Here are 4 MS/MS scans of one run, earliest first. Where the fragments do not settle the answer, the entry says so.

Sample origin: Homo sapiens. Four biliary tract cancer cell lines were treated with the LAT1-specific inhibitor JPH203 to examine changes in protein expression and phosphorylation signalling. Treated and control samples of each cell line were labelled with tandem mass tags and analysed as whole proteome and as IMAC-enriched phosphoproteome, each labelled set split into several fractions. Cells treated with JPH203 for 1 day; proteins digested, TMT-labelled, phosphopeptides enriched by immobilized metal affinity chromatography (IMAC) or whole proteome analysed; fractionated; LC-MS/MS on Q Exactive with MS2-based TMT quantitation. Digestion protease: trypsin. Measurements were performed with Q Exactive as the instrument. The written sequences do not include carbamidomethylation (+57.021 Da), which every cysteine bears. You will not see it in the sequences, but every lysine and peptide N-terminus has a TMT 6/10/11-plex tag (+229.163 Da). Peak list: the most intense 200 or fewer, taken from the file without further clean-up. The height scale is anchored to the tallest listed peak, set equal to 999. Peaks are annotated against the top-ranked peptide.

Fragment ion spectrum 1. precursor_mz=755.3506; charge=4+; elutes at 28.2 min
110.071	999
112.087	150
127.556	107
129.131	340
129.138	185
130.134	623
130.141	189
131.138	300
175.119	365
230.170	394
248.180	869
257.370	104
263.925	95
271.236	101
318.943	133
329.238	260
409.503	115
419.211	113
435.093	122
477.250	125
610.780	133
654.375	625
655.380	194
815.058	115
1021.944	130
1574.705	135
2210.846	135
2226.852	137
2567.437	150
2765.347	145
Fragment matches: no ion series assigned
Leading candidate: no reliable match
Observed mass: 3017.373 Da

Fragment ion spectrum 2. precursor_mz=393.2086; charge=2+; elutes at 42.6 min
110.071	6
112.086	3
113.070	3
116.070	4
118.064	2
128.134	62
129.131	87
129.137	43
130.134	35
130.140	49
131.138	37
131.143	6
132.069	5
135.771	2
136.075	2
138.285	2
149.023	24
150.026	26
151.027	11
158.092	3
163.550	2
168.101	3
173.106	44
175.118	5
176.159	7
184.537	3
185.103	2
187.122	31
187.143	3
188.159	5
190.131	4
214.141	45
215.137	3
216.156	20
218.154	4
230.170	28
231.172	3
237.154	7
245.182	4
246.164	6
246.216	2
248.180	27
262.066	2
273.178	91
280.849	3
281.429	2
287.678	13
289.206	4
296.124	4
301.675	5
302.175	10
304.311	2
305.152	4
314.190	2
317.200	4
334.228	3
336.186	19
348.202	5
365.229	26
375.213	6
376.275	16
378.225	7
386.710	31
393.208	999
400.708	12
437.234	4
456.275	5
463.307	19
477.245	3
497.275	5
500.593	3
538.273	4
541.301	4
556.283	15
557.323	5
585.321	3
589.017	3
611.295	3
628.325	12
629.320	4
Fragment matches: no ion series assigned
Leading candidate: no peptide assigned
Observed mass: 784.403 Da

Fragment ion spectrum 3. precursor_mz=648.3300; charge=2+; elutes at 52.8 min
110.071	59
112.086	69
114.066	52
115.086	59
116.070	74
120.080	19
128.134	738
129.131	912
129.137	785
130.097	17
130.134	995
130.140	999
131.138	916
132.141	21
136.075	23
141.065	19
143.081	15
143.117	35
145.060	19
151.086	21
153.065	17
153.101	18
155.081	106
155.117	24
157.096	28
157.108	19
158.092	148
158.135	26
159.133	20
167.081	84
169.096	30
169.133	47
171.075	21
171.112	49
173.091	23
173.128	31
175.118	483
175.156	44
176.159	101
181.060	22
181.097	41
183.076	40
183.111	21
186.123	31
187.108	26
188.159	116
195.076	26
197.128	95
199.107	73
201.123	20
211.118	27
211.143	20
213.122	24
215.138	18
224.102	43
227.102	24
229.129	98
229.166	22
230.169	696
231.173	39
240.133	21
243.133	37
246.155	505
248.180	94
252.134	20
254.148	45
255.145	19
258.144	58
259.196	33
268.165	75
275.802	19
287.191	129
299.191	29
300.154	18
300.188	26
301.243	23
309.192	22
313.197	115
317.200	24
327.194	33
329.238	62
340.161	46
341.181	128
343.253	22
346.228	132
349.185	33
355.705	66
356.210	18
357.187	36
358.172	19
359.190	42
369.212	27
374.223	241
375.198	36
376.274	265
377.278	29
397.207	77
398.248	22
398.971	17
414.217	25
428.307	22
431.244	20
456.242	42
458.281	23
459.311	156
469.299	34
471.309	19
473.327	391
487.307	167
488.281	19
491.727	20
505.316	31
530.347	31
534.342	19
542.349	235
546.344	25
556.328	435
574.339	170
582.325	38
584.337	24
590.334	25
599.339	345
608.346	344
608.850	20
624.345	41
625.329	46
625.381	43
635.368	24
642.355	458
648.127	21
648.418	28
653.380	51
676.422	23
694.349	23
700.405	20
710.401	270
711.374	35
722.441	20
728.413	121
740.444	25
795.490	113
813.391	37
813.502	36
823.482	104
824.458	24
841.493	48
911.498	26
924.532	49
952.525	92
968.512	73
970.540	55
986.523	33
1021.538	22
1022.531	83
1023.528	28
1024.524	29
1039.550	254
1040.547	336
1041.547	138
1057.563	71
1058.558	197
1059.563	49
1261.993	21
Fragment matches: no ion series assigned
Leading candidate: unknown
Observed mass: 1294.645 Da

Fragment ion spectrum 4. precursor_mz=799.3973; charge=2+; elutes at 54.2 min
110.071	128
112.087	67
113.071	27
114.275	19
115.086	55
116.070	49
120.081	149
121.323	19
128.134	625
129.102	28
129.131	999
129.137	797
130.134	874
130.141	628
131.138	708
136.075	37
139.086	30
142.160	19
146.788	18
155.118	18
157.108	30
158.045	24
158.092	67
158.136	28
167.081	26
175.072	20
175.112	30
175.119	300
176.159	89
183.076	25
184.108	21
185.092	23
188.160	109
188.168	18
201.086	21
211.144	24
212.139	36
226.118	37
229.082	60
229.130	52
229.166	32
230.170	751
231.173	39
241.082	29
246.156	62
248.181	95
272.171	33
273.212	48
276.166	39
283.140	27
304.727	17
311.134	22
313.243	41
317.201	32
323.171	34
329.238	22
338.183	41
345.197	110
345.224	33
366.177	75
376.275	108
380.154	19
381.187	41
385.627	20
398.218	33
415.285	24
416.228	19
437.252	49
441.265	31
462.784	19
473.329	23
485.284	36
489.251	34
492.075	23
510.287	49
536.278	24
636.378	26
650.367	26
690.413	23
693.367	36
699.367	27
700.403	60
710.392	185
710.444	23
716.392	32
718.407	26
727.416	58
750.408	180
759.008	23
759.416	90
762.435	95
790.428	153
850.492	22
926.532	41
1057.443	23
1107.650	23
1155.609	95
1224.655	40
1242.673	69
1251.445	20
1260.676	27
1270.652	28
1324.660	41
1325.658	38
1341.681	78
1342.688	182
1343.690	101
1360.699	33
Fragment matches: no ion series assigned
Leading candidate: unknown
Observed mass: 1596.780 Da